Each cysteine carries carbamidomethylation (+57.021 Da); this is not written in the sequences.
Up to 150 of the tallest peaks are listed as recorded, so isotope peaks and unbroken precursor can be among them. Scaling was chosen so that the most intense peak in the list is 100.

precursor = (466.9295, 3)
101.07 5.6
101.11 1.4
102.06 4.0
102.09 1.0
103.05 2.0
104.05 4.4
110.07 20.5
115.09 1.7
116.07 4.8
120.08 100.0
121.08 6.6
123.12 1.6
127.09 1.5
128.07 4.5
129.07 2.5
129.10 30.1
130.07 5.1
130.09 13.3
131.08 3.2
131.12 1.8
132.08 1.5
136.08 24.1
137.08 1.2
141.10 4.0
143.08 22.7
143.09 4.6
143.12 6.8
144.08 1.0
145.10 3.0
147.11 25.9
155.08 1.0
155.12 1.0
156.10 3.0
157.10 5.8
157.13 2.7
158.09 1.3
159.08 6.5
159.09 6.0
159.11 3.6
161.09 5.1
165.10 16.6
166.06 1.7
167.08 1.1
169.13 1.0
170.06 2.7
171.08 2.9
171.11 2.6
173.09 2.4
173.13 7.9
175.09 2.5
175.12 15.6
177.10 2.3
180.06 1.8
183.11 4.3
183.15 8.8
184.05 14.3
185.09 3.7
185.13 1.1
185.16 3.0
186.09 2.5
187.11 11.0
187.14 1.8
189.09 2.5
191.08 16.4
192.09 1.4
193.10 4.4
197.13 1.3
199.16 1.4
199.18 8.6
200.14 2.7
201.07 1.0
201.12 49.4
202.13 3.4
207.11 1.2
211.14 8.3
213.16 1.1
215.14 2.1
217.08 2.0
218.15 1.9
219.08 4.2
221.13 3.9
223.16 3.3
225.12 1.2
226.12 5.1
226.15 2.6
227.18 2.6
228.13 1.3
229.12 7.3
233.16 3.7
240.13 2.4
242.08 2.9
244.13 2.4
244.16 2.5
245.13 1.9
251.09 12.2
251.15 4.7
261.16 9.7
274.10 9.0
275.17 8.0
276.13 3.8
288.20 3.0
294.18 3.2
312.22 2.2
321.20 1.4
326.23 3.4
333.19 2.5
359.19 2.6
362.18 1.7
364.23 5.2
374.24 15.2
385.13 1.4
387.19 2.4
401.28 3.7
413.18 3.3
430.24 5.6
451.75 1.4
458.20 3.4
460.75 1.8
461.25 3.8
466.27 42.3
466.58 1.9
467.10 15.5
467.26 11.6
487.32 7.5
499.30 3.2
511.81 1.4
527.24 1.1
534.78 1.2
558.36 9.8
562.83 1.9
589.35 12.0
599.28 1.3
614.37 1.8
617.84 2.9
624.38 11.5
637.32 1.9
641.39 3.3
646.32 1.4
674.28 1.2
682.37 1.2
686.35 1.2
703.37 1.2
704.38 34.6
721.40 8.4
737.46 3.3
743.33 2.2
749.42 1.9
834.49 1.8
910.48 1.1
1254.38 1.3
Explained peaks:
- y1, 147.11
- y2, 261.16
- y2²⁺, 131.08
- y3, 374.24
- y4, 487.32
- y4²⁺, 244.16
- y5, 624.38
- y6, 737.46
- y9²⁺, 511.81
- b2, 276.13
- y1-H2O, 129.10
- y1-NH3, 130.09
- y2-NH3, 244.13
- precursor-NH3³⁺, 461.25
- int TGD, 274.10
- int IIH, 364.23
- int TGDI, 387.19
- imm Q, 101.07
- imm K, 101.11
- imm H, 110.07
- imm F, 120.08
- imm F 13C, 121.08
Peptide matches:
#1 FQTGDIIHIINK (confidence 99%)
Modified residues: none
Calculated mass: 1397.7667 Da
Share of listed intensity explained: 31%
Backbone bonds with an ion: 8 of 11
Protein: 55 kDa erythrocyte membrane protein (mpp1, Q6NWY1)
Protein positions: 188-199
Measured neutral mass: 1397.767 Da
Residues whose order the peaks leave open: F1-Q2, G4-I6

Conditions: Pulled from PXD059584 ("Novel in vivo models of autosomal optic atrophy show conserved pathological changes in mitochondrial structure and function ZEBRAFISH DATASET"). Sample organism: Danio rerio. The sample: material: larval heads. Protein cleavage by trypsin. Analysis was carried out on Q Exactive. Multiply charged fragments may be listed at their singly charged m/z, since the data were charge-deconvoluted.